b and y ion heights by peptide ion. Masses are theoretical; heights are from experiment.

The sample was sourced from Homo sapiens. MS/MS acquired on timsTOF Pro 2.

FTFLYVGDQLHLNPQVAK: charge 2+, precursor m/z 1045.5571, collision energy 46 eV
218.150 53 y(2)
509.276 7 b(4)
542.330 100 y(5)
672.339 72 b(5)
769.457 27 y(7)
771.408 39 b(6)
906.516 36 y(8)
1019.600 63 y(9)
1262.685 38 y(11)
1319.707 43 y(12)
1321.658 54 b(11)
1418.775 30 y(13)

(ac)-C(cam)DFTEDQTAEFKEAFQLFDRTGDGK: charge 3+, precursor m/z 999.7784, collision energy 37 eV
318.075 100 b(2)
448.217 73 y(8)++
465.144 84 b(3)
566.192 65 b(4)
568.788 50 y(10)++
633.331 77 y(6)
642.323 54 y(11)++
742.362 39 y(13)++
748.358 48 y(7)
879.944 51 y(15)++
895.427 24 y(8)
944.465 48 y(16)++
979.984 45 y(17)++
1008.511 41 y(9)
1030.508 42 y(18)++
1039.367 7 b(8)
1051.954 25 b(17)++
1094.537 30 y(19)++
1136.569 6 y(10)
1152.051 49 y(20)++
1216.572 31 y(21)++
1239.447 10 b(10)
1261.052 35 b(20)++
1267.096 34 y(22)++
1340.630 54 y(23)++
1397.600 19 b(23)++
1398.143 25 y(24)++

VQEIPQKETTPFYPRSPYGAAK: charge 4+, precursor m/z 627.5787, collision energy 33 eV
228.134 53 b(2)
347.182 55 y(7)++
357.177 100 b(3)
425.233 65 y(8)++
470.261 73 b(4)
555.291 81 y(10)++
606.325 41 y(6)
628.825 29 y(11)++
677.351 90 y(12)++
727.875 52 y(13)++
778.399 79 y(14)++
842.920 89 y(15)++
906.968 33 y(16)++
907.975 69 b(15)++
946.510 47 y(9)
1019.523 60 y(18)++
1053.557 24 b(9)
1109.574 40 y(10)
1398.726 62 b(12)